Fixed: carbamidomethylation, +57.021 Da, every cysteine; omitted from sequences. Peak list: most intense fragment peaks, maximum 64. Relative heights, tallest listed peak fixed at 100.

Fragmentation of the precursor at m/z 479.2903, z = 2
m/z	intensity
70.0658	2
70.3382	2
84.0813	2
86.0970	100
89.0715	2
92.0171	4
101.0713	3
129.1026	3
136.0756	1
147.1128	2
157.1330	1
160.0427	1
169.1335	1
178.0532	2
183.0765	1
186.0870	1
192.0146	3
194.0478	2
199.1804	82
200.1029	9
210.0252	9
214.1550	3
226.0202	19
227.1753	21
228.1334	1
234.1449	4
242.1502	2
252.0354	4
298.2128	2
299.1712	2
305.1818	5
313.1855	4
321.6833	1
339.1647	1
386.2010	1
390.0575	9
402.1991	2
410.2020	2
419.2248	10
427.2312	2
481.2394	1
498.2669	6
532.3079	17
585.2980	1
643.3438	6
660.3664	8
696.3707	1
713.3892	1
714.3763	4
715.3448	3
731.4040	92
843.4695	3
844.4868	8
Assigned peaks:
  147.1128 y1
  234.1449 y2
  305.1818 y3
  419.2248 y4
  532.3079 y5
  660.3664 y6
  731.4040 y7
  844.4868 y8
  227.1753 b2
  298.2128 b3
  129.1026 y1-H2O
  402.1991 y4-NH3
  643.3438 y6-NH3
  321.6833 y6-H2O 2+
  713.3892 y7-H2O
  714.3763 y7-NH3
  199.1804 a2
  186.0870 int NA
  200.1029 int AQ
  214.1550 int QL-CO
  228.1334 int LN
  242.1502 int QL
  299.1712 int LNA
  313.1855 int IAQ
  386.2010 int LNAS
  427.2312 int AQLN
  84.0813 immonium K-NH3
  86.0970 immonium L/I
  101.0713 immonium Q
Match: LIAQLNASK
ID confidence: very high
Formula: C42H76N12O13
Calculated mass: 956.5655 Da
Mass error: +0.6 ppm
Explained intensity: 83%
Order not shown by the fragments: none

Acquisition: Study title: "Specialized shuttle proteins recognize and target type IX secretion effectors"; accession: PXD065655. The analysed material came from Flavobacterium johnsoniae. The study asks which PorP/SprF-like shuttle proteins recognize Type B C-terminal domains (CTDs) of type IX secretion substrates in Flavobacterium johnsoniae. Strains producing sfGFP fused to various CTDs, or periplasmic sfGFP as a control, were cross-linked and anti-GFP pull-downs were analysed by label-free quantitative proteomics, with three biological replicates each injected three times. Experimental condition: strain: CJ1827 (streptomycin-resistant derivative of ATCC 17061); material: cell lysate; medium: Casitone Yeast Extract (CYE); extract: anti-GFP co-immunoprecipitation after DSSO cross-linking. Proteolysis was carried out with trypsin. The peptides were measured on Q Exactive Plus. The peak lists were processed by MaxQuant, which moves fragments of known charge to their 1+ m/z.